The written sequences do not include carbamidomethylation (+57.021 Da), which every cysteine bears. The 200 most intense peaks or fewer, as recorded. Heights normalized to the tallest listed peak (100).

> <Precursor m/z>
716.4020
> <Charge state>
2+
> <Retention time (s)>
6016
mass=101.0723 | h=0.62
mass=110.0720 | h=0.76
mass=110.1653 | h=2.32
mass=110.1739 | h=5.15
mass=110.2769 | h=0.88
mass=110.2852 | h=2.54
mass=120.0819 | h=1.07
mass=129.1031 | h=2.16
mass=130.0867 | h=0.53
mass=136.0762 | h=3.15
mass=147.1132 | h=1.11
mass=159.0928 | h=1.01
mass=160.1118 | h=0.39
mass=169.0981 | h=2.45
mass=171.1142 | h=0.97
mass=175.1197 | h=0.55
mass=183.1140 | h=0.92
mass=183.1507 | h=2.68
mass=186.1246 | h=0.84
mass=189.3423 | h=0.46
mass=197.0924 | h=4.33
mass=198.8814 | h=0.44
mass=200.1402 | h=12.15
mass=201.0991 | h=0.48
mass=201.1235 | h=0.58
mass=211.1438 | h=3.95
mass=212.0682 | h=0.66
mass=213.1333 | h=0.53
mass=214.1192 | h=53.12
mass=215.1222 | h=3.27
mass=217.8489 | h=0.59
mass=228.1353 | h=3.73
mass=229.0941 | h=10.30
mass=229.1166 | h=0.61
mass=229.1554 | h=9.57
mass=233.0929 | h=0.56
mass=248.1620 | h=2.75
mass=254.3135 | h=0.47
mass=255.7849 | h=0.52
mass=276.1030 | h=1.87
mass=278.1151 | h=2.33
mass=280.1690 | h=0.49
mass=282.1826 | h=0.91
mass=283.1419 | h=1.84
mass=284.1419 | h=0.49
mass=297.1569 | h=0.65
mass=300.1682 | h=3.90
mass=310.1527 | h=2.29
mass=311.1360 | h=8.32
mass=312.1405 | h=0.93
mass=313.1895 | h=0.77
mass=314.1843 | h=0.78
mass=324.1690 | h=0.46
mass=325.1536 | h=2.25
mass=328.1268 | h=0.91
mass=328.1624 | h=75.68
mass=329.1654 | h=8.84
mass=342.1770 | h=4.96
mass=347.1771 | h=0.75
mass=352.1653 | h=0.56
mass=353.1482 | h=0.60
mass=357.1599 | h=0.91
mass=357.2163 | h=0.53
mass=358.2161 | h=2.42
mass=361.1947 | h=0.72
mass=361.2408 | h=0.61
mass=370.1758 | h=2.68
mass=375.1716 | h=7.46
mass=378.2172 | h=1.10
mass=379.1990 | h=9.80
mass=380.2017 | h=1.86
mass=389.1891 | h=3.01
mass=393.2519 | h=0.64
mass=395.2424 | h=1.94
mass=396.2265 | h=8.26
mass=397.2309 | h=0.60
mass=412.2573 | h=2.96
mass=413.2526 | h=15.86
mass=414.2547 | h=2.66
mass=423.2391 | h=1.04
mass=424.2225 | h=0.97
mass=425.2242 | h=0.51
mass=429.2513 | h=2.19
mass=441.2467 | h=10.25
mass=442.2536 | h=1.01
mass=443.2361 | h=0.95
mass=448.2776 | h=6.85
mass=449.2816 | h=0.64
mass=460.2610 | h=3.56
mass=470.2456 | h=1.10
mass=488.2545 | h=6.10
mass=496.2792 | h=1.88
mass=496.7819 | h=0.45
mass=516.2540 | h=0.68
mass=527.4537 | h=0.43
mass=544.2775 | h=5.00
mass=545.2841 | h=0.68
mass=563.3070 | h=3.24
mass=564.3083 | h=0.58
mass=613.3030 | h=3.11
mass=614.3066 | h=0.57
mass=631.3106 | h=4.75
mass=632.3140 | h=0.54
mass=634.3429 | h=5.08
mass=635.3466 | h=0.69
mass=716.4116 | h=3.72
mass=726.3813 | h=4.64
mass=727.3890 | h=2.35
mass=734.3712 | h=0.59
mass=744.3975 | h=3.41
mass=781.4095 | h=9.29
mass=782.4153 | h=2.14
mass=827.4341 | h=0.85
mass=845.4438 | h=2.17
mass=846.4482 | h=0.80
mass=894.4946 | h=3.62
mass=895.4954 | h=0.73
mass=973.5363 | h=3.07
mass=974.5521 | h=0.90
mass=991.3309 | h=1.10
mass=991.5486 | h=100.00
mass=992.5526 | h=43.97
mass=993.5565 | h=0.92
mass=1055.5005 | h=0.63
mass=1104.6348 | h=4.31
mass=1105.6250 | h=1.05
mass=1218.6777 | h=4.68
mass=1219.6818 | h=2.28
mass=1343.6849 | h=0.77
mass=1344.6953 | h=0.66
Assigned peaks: y_1 +K 147.1132 | y_2 +T 248.1620 | y_4 +SI 448.2776 | y_5 +D 563.3070 | y_6 +A 634.3429 | y_7 +F 781.4095 | y_8 +I 894.4946 | y_9 +P 991.5486 | y_9++ 496.2792 | y_10 +I 1104.6348 | y_11 +N 1218.6777 | b_2 +VN 214.1192 | b_3 +N 328.1624 | b_4 +I 441.2467 | y_1-H2O 129.1031 | y_1-NH3 130.0867 | y_9-H2O 973.5363 | b_2-NH3 197.0924 | b_3-H2O 310.1527 | b_3-NH3 311.1360 | b_4-H2O 423.2391 | b_4-NH3 424.2225 | a_2 186.1246 | a_3 300.1682 | a_4 413.2526 | SI-H2O internal 183.1140 | IP-CO internal 183.1507 | NI-CO internal 200.1402 | NN-CO internal 201.0991 | SI internal 201.1235 | IP internal 211.1438 | NI internal 228.1353 | NN internal 229.0941 | NNI internal 342.1770 | PIF internal 358.2161 | PIFA internal 429.2513 | PIFAD internal 544.2775 | PIFADS internal 631.3106 | F immonium 120.0819 | b_2 isotope 215.1222 | b_3-NH3 isotope 312.1405 | b_3 isotope 329.1654 | a_4 isotope 414.2547 | b_4-NH3 isotope 425.2242 | b_4 isotope 442.2536 | y_4 isotope 449.2816 | y_9++ isotope 496.7819 | PIFAD internal isotope 545.2841 | y_5 isotope 564.3083 | PIFADS internal isotope 632.3140 | y_6 isotope 635.3466 | y_7 isotope 782.4153 | y_8 isotope 895.4954 | y_9 isotope 992.5526 | y_9 2nd isotope 993.5565 | y_11 isotope 1219.6818
Candidates, best first:
1. VNNIPIFADSITK	0.99
PTMs: none | Calculated monoisotopic mass: 1430.7769 Da | Explained intensity: 77% | Bond coverage: 10 of 12 | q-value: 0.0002 | Taxon: Nematostella vectensis | Observed mass: 1430.789 Da | Order taken from the database: V1-N2, S10-I11

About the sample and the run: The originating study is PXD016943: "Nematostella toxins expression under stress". The sample derives from Nematostella vectensis. Conditions of this sample: material: whole polyps (3 females pooled); strain: North Carolina population; treatment: control (20 °C, normal conditions). The protease used was trypsin. Instrument = Q Exactive; fragmentation = HCD.